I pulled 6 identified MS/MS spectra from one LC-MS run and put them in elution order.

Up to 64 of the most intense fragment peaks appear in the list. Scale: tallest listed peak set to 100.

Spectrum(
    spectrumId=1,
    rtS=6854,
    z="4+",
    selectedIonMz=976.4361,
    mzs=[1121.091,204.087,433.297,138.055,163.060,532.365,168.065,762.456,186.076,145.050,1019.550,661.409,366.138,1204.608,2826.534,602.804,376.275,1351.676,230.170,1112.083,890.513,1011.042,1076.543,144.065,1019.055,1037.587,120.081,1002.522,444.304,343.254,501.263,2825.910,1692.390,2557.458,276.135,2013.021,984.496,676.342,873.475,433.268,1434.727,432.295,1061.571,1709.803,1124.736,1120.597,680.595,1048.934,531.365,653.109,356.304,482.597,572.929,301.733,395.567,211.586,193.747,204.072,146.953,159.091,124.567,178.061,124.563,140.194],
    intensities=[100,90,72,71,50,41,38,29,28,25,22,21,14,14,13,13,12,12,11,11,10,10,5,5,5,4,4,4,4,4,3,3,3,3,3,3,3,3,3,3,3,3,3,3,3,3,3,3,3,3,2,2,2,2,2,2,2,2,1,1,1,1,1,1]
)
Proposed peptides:
1) [TMT6plex]-LTN[Glycan:HexNAc2Hex9]NSNQFQTEVGK[TMT6plex]: fairly high
Modifications: a TMT 6/10/11-plex tag on the N-terminus, an N-glycan of composition HexNAc2Hex9 on N3 and a TMT 6/10/11-plex tag on K14; Precursor mass error: -2.2 ppm; Share of listed intensity explained: 71%; Organism: Homo sapiens; Measured neutral mass: 3901.715 Da
Peak annotations: 120.081 is immonium F | 138.055 is HexNAc fragment oxonium | 144.065 is HexNAc fragment oxonium | 168.065 is HexNAc-2H2O oxonium | 186.076 is HexNAc-H2O oxonium | 204.087 is HexNAc oxonium | 230.170 is whole tag | 276.135 is int(QF) | 343.254 is b1 | 366.138 is HexHexNAc oxonium | 376.275 is y1 | 433.297 is y2 | 444.304 is b2 | 532.365 is y3 | 661.409 is y4 | 762.456 is y5 | 890.513 is y6 | 984.496 is b7-NH3 | 1019.550 is Y0^2 | 1037.587 is y7 | 1121.091 is Y1^2

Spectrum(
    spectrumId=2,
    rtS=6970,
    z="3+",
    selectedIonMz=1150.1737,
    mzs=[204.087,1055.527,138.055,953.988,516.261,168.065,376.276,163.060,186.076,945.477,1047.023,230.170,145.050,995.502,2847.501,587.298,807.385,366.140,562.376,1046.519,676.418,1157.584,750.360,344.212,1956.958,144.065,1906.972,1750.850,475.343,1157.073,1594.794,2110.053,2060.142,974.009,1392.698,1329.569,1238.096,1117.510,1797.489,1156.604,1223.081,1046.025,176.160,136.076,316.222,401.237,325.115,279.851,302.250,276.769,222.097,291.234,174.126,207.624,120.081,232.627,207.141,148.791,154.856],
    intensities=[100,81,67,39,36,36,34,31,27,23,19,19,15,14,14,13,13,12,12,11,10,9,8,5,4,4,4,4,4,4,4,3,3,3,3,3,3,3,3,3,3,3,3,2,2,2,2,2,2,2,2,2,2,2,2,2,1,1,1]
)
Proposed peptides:
1) [TMT6plex]-NGDAYGFYN[Glycan:HexNAc2Hex7]NSVK[TMT6plex] with an M+1 precursor: fairly high
Modifications: a TMT 6/10/11-plex tag on the N-terminus, an N-glycan of composition HexNAc2Hex7 on N9 and a TMT 6/10/11-plex tag on K13; Share of listed intensity explained: 75%; Organism: Homo sapiens; Measured neutral mass: 3447.499 Da (M+1 peak)
Peak annotations: 120.081 is immonium F | 136.076 is immonium Y | 138.055 is HexNAc fragment oxonium | 144.065 is HexNAc fragment oxonium | 168.065 is HexNAc-2H2O oxonium | 186.076 is HexNAc-H2O oxonium | 204.087 is HexNAc oxonium | 230.170 is whole tag | 316.222 is a1 | 344.212 is b1 | 366.140 is HexHexNAc oxonium | 376.276 is y1 | 401.237 is b2 | 475.343 is y2 | 516.261 is b3 | 562.376 is y3 | 587.298 is b4 | 676.418 is y4 | 750.360 is b5 | 807.385 is b6 | 953.988 is Y0^2 | 1055.527 is Y1^2 | 1117.510 is b8 | 1157.073 is Y2^2 | 1157.584 is Y2^2 M+1 | 1238.096 is Y3^2 | 1906.972 is Y0 | 2110.053 is Y1

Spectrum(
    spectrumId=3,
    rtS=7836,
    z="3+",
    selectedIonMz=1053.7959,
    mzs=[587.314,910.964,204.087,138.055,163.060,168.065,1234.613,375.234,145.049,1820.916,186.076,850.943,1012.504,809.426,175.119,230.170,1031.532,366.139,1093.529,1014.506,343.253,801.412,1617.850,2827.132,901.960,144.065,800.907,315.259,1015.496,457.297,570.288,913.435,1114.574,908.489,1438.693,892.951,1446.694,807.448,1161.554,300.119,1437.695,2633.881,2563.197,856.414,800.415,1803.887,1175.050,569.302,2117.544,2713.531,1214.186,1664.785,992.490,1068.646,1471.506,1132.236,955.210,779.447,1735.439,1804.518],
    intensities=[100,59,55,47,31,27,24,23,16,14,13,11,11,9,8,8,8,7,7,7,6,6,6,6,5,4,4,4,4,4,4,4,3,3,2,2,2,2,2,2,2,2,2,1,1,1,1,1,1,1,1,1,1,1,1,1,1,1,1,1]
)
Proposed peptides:
1) [TMT6plex]-LN[Glycan:HexNAc2Hex7]FTGPGDPDSIR with an M+1 precursor: fairly high
Modifications: a TMT 6/10/11-plex tag on the N-terminus and an N-glycan of composition HexNAc2Hex7 on N2; Share of listed intensity explained: 75%; Organism: Homo sapiens; Measured neutral mass: 3158.366 Da (M+1 peak)
Peak annotations: 138.055 is HexNAc fragment oxonium | 144.065 is HexNAc fragment oxonium | 168.065 is HexNAc-2H2O oxonium | 175.119 is y1 | 186.076 is HexNAc-H2O oxonium | 204.087 is HexNAc oxonium | 230.170 is whole tag | 300.119 is int(PDS) | 315.259 is a1 | 343.253 is b1 | 366.139 is HexHexNAc oxonium | 375.234 is y3 | 457.297 is b2 | 569.302 is y5-H2O | 570.288 is y5-NH3 | 587.314 is y5 | 809.426 is Y0^2 | 856.414 is y8 | 910.964 is Y1^2 | 913.435 is y9 | 1012.504 is Y2^2 | 1014.506 is b8-NH3 | 1031.532 is b8 | 1093.529 is Y3^2 | 1161.554 is y11 | 1617.850 is Y0 | 1820.916 is Y1

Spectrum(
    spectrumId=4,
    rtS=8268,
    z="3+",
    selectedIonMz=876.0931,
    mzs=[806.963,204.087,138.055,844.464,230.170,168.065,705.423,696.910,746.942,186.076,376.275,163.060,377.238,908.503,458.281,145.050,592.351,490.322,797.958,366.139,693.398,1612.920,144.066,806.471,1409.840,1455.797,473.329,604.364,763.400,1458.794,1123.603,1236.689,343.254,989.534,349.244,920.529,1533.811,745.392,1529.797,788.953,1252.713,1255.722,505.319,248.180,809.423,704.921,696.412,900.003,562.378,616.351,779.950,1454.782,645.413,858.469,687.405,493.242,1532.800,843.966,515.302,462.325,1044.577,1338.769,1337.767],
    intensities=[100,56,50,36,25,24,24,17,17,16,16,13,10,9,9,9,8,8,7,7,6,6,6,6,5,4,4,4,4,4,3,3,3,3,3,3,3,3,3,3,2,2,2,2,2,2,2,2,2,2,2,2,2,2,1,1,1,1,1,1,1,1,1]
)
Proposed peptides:
1) [TMT6plex]-FLN[Glycan:HexNAc2Hex5]LTSEK[TMT6plex]: fairly high
Modifications: a TMT 6/10/11-plex tag on the N-terminus, an N-glycan of composition HexNAc2Hex5 on N3 and a TMT 6/10/11-plex tag on K8; Precursor mass error: +0.5 ppm; Share of listed intensity explained: 68%; Organism: Homo sapiens; Measured neutral mass: 2625.257 Da
Peak annotations: 138.055 is HexNAc fragment oxonium | 144.066 is HexNAc fragment oxonium | 168.065 is HexNAc-2H2O oxonium | 186.076 is HexNAc-H2O oxonium | 204.087 is HexNAc oxonium | 230.170 is whole tag | 349.244 is a1 | 366.139 is HexHexNAc oxonium | 376.275 is y1 | 377.238 is b1 | 462.325 is a2 | 490.322 is b2 | 505.319 is y2 | 592.351 is y3 | 604.364 is b3 | 693.398 is y4 | 705.423 is Y0^2 | 806.963 is Y1^2 | 908.503 is Y2^2 | 920.529 is y6 | 989.534 is Y3^2 | 1409.840 is Y0 | 1612.920 is Y1

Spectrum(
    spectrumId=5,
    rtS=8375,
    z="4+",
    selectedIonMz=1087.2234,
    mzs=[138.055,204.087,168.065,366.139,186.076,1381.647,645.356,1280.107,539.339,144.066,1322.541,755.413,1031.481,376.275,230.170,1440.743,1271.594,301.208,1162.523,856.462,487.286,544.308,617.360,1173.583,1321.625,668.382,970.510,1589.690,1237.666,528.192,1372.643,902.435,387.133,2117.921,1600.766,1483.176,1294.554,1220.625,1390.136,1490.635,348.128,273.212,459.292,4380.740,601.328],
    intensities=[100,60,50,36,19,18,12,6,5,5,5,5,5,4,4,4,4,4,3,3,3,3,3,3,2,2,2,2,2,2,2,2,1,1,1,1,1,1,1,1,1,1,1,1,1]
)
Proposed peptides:
1) [TMT6plex]-AWGTPC[Carbamidomethyl]EMC[Carbamidomethyl]PAVN[Glycan:HexNAc4Hex6]TSEYK[TMT6plex] with an M+2 precursor: fairly high
Modifications: a TMT 6/10/11-plex tag on the N-terminus, carbamidomethylation on C6, carbamidomethylation on C9, an N-glycan of composition HexNAc4Hex6 on N13 and a TMT 6/10/11-plex tag on K18; Share of listed intensity explained: 94%; Organism: Homo sapiens; Measured neutral mass: 4344.864 Da (M+2 peak)
Peak annotations: 138.055 is HexNAc fragment oxonium | 144.066 is HexNAc fragment oxonium | 168.065 is HexNAc-2H2O oxonium | 186.076 is HexNAc-H2O oxonium | 204.087 is HexNAc oxonium | 230.170 is whole tag | 273.212 is a1 | 301.208 is b1 | 366.139 is HexHexNAc oxonium | 376.275 is y1 | 387.133 is int(PC[Carbamidomethyl]E) | 459.292 is a2 | 487.286 is b2 | 528.192 is Hex2HexNAc oxonium | 539.339 is y2 | 544.308 is b3 | 617.360 is a4 | 645.356 is b4 | 668.382 is y3 | 755.413 is y4 | 856.462 is y5 | 902.435 is b6 | 970.510 is y6 | 1031.481 is b7 | 1162.523 is b8 | 1220.625 is y9-NH3 | 1237.666 is y9 | 1280.107 is Y0^2 | 1294.554 is a9 | 1322.541 is b9 | 1381.647 is Y1^2 | 1483.176 is Y2^2 | 1490.635 is b11

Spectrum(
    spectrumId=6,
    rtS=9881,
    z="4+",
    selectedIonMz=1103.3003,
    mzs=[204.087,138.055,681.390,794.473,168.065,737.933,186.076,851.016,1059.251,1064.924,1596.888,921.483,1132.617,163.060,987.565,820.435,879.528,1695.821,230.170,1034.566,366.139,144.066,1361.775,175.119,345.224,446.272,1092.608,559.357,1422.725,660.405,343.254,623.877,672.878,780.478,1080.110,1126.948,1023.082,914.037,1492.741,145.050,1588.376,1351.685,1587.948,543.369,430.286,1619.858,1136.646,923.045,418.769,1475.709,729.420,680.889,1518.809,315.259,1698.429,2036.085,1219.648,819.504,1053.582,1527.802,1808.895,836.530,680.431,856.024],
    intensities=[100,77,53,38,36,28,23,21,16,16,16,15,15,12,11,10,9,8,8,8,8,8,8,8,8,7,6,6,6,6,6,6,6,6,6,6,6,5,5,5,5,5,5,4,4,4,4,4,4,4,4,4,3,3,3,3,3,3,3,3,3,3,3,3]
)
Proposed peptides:
1) [TMT6plex]-LSLHRPALEDLLLGSEAN[Glycan:HexNAc2Hex5]LTC[Carbamidomethyl]TLTGLR with an M+1 precursor: fairly high
Modifications: a TMT 6/10/11-plex tag on the N-terminus, an N-glycan of composition HexNAc2Hex5 on N18 and carbamidomethylation on C21; Share of listed intensity explained: 86%; Measured neutral mass: 4409.172 Da (M+1 peak)
Peak annotations: 138.055 is HexNAc fragment oxonium | 144.066 is HexNAc fragment oxonium | 168.065 is HexNAc-2H2O oxonium | 175.119 is y1 | 186.076 is HexNAc-H2O oxonium | 204.087 is HexNAc oxonium | 230.170 is whole tag | 315.259 is a1 | 343.254 is b1 | 345.224 is y3 | 366.139 is HexHexNAc oxonium | 418.769 is b5^2 | 430.286 is b2 | 446.272 is y4 | 543.369 is b3 | 559.357 is y5 | 623.877 is b9^2 | 660.405 is y6 | 672.878 is b10-NH3^2 | 680.431 is b4 | 681.390 is b10^2 | 729.420 is b11-NH3^2 | 737.933 is b11^2 | 794.473 is b12^2 | 819.504 is b5-NH3 | 820.435 is y7 | 836.530 is b5 | 851.016 is b13^2 | 879.528 is b14^2 | 914.037 is b15-H2O^2 | 921.483 is y8 | 923.045 is b15^2 | 987.565 is b16^2 | 1023.082 is b17^2 | 1034.566 is y9 | 1064.924 is Y0^3 | 1080.110 is b18^2 | 1132.617 is Y1^3 | 1136.646 is b19^2 | 1219.648 is y11 | 1361.775 is b10 | 1475.709 is y14-NH3 | 1492.741 is y14 | 1587.948 is b12 | 1596.888 is Y0^2 | 1698.429 is Y1^2

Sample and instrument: Derived from Homo sapiens. The sample: material: lung tissue; clinical group: never-smoker lung adenocarcinoma without EGFR or ALK alteration; extract: tryptic peptides, high-pH reversed-phase fraction, global proteome; fraction: 10. Protein cleavage by trypsin. Instrument: Q Exactive, HCD.